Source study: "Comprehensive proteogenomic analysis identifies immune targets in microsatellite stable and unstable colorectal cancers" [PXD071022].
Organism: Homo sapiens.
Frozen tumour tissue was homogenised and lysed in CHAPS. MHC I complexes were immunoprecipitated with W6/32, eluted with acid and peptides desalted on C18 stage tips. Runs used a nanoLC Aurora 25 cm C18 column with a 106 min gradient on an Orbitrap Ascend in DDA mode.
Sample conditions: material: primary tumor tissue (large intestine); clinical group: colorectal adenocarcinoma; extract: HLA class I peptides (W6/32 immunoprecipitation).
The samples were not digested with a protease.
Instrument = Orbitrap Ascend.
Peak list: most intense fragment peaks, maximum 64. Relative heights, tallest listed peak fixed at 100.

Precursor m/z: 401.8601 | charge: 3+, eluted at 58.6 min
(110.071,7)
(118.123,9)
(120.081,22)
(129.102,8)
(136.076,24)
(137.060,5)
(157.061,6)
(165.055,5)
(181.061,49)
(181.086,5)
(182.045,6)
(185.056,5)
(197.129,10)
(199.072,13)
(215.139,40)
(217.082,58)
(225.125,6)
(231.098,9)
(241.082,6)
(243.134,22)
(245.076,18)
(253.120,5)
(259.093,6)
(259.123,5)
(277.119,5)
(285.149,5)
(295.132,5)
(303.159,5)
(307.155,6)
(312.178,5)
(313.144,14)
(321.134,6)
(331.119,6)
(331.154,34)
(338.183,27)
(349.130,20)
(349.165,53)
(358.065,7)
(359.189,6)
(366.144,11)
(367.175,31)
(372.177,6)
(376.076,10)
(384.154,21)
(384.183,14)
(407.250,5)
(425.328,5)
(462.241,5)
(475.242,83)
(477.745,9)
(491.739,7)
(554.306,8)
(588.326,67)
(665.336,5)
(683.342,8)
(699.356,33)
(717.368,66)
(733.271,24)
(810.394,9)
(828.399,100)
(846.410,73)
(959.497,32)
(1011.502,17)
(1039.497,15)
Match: DELEELHRY [99%]
Modifications: none
Chemical formula: C52H78N14O19
Monoisotopic mass: 1202.5568 Da
Explained intensity: 57%
Backbone bonds with an ion: 6 of 8
Source protein: Nesprin-2 (SYNE2, Q8WXH0)
Residues the ladder does not order: D1-E2, R8-Y9
Peak labels:
(110.071,7) (H immonium)
(118.123,9) (unassigned)
(120.081,22) (unassigned)
(129.102,8) (unassigned)
(136.076,24) (Y immonium)
(137.060,5) (unassigned)
(157.061,6) (unassigned)
(165.055,5) (unassigned)
(181.061,49) (unassigned)
(181.086,5) (unassigned)
(182.045,6) (unassigned)
(185.056,5) (unassigned)
(197.129,10) (unassigned)
(199.072,13) (unassigned)
(215.139,40) (int(EL-CO))
(217.082,58) (a2)
(225.125,6) (int(EL-H2O))
(231.098,9) (int(EE-CO))
(241.082,6) (int(EE-H2O))
(243.134,22) (int(EL))
(245.076,18) (b2)
(253.120,5) (unassigned)
(259.093,6) (int(EE))
(259.123,5) (unassigned)
(277.119,5) (unassigned)
(285.149,5) (unassigned)
(295.132,5) (unassigned)
(303.159,5) (unassigned)
(307.155,6) (unassigned)
(312.178,5) (unassigned)
(313.144,14) (unassigned)
(321.134,6) (unassigned)
(331.119,6) (unassigned)
(331.154,34) (unassigned)
(338.183,27) (y2)
(349.130,20) (unassigned)
(349.165,53) (unassigned)
(358.065,7) (unassigned)
(359.189,6) (y5++)
(366.144,11) (unassigned)
(367.175,31) (unassigned)
(372.177,6) (int(ELE))
(376.076,10) (unassigned)
(384.154,21) (unassigned)
(384.183,14) (unassigned)
(407.250,5) (int(LHR))
(425.328,5) (unassigned)
(462.241,5) (unassigned)
(475.242,83) (y3)
(477.745,9) (unassigned)
(491.739,7) (unassigned)
(554.306,8) (unassigned)
(588.326,67) (y4)
(665.336,5) (unassigned)
(683.342,8) (unassigned)
(699.356,33) (y5-H2O)
(717.368,66) (y5)
(733.271,24) (unassigned)
(810.394,9) (unassigned)
(828.399,100) (y6-H2O)
(846.410,73) (y6)
(959.497,32) (y7)
(1011.502,17) (unassigned)
(1039.497,15) (unassigned)